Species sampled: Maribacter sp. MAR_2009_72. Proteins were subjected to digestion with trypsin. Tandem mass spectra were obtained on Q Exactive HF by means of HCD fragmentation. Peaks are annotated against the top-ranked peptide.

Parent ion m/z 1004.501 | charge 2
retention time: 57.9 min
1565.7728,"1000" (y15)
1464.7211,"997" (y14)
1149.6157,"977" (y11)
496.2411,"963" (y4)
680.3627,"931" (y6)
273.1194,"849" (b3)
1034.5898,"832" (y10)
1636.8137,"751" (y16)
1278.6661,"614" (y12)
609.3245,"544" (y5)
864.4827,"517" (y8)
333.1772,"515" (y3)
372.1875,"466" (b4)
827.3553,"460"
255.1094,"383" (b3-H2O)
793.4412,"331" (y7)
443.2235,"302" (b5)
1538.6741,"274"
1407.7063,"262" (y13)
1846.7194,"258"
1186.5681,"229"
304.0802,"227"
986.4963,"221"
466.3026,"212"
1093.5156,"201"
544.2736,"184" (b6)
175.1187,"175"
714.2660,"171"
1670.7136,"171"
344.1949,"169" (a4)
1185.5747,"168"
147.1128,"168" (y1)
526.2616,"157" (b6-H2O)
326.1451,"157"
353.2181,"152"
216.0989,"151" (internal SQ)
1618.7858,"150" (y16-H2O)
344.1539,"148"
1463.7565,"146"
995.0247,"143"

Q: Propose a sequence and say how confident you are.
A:
- GSQVATGEEN[Deamidated]GLAIAIYGEK, probability 0.99

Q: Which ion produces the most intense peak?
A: The ion y15 gives the peak at m/z 1565.7728; it corresponds to the last 15 residues (TGEENGLAIAIYGEK), charge 1+.

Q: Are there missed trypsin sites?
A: There are none.